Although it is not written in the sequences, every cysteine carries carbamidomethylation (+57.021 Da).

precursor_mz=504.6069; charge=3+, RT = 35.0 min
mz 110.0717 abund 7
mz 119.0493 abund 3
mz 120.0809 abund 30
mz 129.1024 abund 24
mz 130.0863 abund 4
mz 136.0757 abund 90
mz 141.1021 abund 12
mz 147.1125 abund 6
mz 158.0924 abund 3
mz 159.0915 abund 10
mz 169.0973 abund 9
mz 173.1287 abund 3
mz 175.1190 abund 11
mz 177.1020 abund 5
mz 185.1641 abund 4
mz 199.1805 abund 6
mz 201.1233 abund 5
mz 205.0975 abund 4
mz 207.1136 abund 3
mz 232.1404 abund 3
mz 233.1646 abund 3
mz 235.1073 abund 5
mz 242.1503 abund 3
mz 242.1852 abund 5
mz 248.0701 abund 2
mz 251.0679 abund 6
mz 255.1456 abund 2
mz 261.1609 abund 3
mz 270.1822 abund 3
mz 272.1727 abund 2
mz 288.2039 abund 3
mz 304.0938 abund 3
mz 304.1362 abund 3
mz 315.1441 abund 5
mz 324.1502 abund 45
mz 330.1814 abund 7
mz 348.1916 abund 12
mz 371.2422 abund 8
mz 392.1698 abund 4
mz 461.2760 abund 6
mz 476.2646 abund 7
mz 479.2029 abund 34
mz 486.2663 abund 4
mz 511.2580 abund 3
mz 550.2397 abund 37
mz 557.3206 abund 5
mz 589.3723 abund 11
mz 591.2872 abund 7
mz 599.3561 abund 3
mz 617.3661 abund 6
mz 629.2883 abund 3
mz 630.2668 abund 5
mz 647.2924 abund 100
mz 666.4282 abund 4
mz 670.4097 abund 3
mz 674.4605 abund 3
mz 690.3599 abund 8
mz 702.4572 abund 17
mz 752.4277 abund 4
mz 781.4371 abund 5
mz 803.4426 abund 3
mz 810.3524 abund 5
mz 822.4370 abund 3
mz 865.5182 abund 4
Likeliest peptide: LKLSFLYPASCGR
Match confidence: high
Modified residues: only the fixed ones | Molecular formula: C69H110N18O18S | Monoisotopic mass: 1510.7966 Da | Cleavages seen: 9 of 12 | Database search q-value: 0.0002 | Neutral mass: 1510.799 Da | Order taken from the database: L1-K2, L3-F5
Annotation:
647.29 y6
136.08 Imm-Y
324.15 y6^2
550.24 y5
479.20 y4
120.08 Imm-F
702.46 b6
141.10 internal PA-CO
348.19 internal LSF
175.12 y1
589.37 b5
169.10 internal PA
330.18 internal LSF-H2O
461.28 internal LSFL
201.12 internal LS
242.19 b2
315.14 y6-H2O^2
630.27 y6-NH3
810.35 y7
235.11 internal SF
865.52 b7
392.17 y3
173.13 internal LS-CO
261.16 internal FL
511.26 internal SFLY
674.46 a6
207.11 internal SF-CO
232.14 y2
233.16 internal FL-CO
158.09 y1-NH3
629.29 y6-H2O
248.07 internal SC

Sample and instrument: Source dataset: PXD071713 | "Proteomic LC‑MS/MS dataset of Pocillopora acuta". organism=Pocillopora acuta. Protein digestion was performed with trypsin. Fragmentation: HCD; instrument: Q Exactive HF.